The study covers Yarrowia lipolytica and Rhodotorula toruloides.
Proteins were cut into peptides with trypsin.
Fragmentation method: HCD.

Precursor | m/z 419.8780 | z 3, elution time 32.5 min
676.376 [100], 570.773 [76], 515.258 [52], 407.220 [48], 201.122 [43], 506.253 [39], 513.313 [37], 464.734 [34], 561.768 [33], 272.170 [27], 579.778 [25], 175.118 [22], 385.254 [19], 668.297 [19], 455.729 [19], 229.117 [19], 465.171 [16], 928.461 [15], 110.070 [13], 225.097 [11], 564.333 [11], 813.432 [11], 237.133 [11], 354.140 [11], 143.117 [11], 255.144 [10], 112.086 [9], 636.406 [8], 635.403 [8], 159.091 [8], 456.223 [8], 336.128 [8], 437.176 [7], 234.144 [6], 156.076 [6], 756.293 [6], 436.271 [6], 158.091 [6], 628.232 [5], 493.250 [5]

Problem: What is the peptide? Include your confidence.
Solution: VETN(deam)HYQLPR
Match confidence: 99%

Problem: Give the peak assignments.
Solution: 110.07 -> imm H | 112.09 -> imm R-NH3 | 158.09 -> y1-NH3 | 175.12 -> y1 | 201.12 -> a2 | 229.12 -> b2 | 255.14 -> y2-NH3 | 272.17 -> y2 | 336.13 -> internal-TN(deam)H-H2O | 354.14 -> internal-TN(deam)H | 385.25 -> y3 | 407.22 -> y6²⁺ | 456.22 -> y7-NH3²⁺ | 464.73 -> y7²⁺ | 506.25 -> y8-H2O²⁺ | 513.31 -> y4 | 515.26 -> y8²⁺ | 570.77 -> y9-H2O²⁺ | 579.78 -> y9²⁺ | 676.38 -> y5 | 813.43 -> y6 | 928.46 -> y7

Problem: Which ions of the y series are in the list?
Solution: y1, y2, y3, y4, y5, y6, y7, y8 and y9.